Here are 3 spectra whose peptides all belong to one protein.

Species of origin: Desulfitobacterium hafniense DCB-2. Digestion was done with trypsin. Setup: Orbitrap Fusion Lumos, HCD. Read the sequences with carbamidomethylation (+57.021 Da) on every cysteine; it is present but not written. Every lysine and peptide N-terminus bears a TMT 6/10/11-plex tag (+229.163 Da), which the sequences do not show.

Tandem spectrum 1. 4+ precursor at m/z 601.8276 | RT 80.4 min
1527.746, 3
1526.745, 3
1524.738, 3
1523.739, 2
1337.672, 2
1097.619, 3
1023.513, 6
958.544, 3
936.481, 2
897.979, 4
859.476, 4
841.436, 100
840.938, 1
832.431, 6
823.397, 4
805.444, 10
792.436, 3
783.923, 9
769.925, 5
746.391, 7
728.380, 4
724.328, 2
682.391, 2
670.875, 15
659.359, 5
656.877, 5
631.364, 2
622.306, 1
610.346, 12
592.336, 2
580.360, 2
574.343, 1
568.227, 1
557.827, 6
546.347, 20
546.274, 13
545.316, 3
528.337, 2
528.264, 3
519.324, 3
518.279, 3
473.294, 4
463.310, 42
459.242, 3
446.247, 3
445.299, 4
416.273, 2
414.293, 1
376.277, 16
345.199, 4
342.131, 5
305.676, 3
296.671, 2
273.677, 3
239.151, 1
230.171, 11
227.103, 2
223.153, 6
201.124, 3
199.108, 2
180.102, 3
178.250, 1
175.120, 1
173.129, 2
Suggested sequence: DNSLSIVRPEPEDIM[+15.9949]SK
ID confidence: 99%
Explained peaks:
mz,ion
841.44,b13^2+
463.31,y2
546.35,y3-CH4SO
376.28,y1
670.88,b10^2+
546.27,b3
610.35,y3
230.17,tag ion
783.92,b12^2+
746.39,b5
557.83,b8^2+
832.43,b13-H2O^2+
223.15,y2-H2O^2+
342.13,int PED
659.36,b4
728.38,b5-H2O
897.98,b14^2+
859.48,b6
345.20,b1
445.30,y2-H2O
459.24,b2
201.12,int SL
518.28,a3
1097.62,b8-NH3
305.68,y3^2+
528.26,b3-H2O
958.54,b7
273.68,y3-CH4SO^2+
227.10,int PE
199.11,int PE-CO
631.36,a4
296.67,y3-H2O^2+
592.34,y3-H2O
173.13,int SL-CO
568.23,int PEPED

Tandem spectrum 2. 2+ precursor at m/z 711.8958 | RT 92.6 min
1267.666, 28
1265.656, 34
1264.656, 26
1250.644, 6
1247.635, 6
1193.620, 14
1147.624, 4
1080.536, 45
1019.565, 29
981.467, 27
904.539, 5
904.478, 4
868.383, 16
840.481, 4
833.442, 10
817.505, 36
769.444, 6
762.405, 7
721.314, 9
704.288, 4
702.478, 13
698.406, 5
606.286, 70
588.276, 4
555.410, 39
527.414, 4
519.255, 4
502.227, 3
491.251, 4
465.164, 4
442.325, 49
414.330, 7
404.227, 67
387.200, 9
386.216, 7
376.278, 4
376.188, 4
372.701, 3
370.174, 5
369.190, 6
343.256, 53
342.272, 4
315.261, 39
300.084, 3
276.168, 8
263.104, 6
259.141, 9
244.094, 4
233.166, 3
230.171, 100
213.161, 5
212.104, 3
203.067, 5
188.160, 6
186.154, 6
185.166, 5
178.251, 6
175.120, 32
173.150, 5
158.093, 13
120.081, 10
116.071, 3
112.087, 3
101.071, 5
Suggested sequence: IVLFDSDQTR
ID confidence: 99%
Explained peaks:
mz,ion
230.17,tag ion
606.29,y5
404.23,y3
343.26,b1
442.33,b2
1080.54,y9
555.41,b3
315.26,a1
817.51,b5
175.12,y1
1019.57,b7
981.47,y8
868.38,y7
702.48,b4
158.09,y1-NH3
120.08,Imm-F
259.14,y2-NH3
721.31,y6
387.20,y3-NH3
276.17,y2
414.33,a2
386.22,y3-H2O
263.10,int FD
904.54,b6
213.16,int VL
203.07,int DS
185.17,int VL-CO
101.07,Imm-Q
1147.62,b8
588.28,y5-H2O
519.26,y4
465.16,int FDSD
527.41,a3
244.09,int DQ
704.29,y6-NH3
376.19,int LFD
502.23,y4-NH3
112.09,Imm-R-NH3

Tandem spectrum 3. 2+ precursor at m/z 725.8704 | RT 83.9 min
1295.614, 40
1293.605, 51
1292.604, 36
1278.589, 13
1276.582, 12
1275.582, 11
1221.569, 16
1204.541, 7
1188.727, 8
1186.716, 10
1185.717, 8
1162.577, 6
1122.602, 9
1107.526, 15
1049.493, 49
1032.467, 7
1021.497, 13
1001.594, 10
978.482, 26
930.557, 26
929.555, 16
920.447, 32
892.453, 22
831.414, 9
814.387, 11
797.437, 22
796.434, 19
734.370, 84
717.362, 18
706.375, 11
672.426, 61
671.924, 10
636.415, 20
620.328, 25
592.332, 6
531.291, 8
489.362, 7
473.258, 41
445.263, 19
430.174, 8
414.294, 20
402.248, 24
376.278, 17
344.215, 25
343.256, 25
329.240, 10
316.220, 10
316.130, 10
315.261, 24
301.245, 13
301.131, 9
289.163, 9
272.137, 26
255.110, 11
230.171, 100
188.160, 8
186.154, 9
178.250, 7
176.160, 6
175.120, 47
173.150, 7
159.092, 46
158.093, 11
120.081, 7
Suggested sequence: NEFNWEINR
ID confidence: 99%
Explained peaks:
mz,ion
230.17,tag ion
734.37,b4
1049.49,b6
175.12,y1
159.09,Imm-W
473.26,b2
920.45,b5
272.14,y2-NH3
978.48,y7
344.22,b1
620.33,b3
402.25,y3
892.45,a5
445.26,a2
1107.53,y8
1021.50,a6
706.38,a4
814.39,y6-NH3
158.09,y1-NH3
316.13,int WE
316.22,a1
831.41,y6
289.16,y2
301.13,int NW
430.17,int NWE
531.29,y4
120.08,Imm-F
1032.47,b6-NH3
592.33,a3
1162.58,b7

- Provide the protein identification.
  Putative ATP-dependent helicase (Dhaf_4009, B8FT03).

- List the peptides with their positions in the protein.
  IVLFDSDQTR (175-184), NEFNWEINR (501-509), DNSLSIVRPEPEDIMSK (591-607).

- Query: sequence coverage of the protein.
  36 out of 677 residues (5%).